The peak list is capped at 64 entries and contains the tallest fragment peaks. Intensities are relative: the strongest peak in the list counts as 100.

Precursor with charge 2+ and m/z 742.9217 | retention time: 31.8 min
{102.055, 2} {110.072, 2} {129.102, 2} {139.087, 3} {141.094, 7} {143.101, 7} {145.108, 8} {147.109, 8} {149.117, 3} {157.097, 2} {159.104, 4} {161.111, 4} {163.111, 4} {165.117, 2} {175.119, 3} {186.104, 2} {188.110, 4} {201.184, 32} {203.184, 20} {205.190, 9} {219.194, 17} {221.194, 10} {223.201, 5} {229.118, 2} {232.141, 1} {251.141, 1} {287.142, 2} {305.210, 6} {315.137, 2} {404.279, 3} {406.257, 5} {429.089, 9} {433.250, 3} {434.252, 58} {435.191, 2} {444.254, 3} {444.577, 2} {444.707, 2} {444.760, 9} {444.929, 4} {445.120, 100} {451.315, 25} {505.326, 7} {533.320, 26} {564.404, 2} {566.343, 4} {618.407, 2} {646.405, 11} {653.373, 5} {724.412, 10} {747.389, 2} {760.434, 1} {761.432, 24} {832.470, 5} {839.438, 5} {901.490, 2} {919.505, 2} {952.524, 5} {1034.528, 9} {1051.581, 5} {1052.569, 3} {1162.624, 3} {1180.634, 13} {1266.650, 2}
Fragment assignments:
mz,ion
434.252,b1
533.320,b2
451.315,y1
761.432,b4
646.405,b3
724.412,y4
1034.528,b7
505.326,a2
305.210,whole tag
839.438,y5
952.524,y6
832.470,b5
653.373,y3
406.257,a1
1051.581,y7
566.343,y2
1052.569,y7 M+1
919.505,b6
618.407,a3
901.490,b6-H2O
102.055,immonium E
Match: (itraq8)-EVLDASDK(itraq8) 0.99
Molecular formula: C50[13C]14H109N15[15N]2O22
Calculated monoisotopic mass: 1483.8343 Da
Error: -3.7 ppm
Share of listed intensity explained: 41%
Cleavages seen: 7 of 7
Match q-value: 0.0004
Observed mass: 1483.829 Da

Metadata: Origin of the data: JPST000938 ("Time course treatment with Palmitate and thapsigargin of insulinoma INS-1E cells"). Species sampled: Rattus rattus. The enzyme used for digestion was trypsin. Fragmentation: HCD; instrument: LTQ Orbitrap Velos.